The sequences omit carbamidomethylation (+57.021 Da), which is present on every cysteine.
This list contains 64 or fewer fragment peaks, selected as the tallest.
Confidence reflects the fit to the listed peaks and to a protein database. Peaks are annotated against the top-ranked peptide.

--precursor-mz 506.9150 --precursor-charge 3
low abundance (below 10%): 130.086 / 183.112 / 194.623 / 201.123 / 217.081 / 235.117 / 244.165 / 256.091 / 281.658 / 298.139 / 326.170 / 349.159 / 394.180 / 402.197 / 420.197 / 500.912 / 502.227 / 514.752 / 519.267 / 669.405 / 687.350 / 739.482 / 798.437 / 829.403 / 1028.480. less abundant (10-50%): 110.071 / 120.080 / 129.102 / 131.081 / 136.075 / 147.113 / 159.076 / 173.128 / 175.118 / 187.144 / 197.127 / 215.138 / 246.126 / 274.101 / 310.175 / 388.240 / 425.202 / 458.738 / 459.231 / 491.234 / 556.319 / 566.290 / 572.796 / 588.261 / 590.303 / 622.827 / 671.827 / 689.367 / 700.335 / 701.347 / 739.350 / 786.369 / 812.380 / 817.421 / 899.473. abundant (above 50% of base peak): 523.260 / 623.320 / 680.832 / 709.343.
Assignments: a2 131.081, b2 159.076, internal-TV-CO 173.128, y1 175.118, internal-TV-H2O 183.112, y3 2+ 194.623, internal-TV 201.123, internal-DT 217.081, b3-H2O 256.091, b3 274.101, y3 388.240, y6 2+ 402.197, y7 2+ 458.738, p-H2O 3+ 500.912, y8-NH3 2+ 514.752, y8 2+ 523.260, y9 2+ 572.796, y10 2+ 623.320, y11-H2O 2+ 671.827, y11 2+ 680.832, y12-H2O 2+ 700.335, y12 2+ 709.343, y6-NH3 786.369, y8-NH3 1028.480
Assignment: TGDTVEIWNDRGR
Match confidence: 99%
Monoisotopic mass: 1517.7223 Da | Precursor mass error: +0.6 ppm | Intensity explained: 52% | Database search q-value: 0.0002 | Protein: Molybdopterin-dependent oxidoreductase (JAZ07_09075, A0A9E4P588) | Position in protein: 756-768 | Order taken from the database: W8-D10, R11-G12
Further peaks fit a co-eluting peptide: VPHNAAVQIYDYK (3+), giving y1 147.113, b2 197.127, y2 310.175, y3 425.202, b5 519.267, y4 588.261, b6 590.303, b7 689.367, y5 701.347, y6 829.403

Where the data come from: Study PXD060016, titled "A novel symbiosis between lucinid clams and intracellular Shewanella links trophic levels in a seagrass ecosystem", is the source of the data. Conditions of this sample: organism: Loripes orbiculatus with symbionts (Candidatus Thiodiazotropha taylori, Shewanella sp.); material: gill tissue; setting: intertidal seagrass sediment. Digested with trypsin. Instrument and fragmentation method: Q Exactive HF, HCD.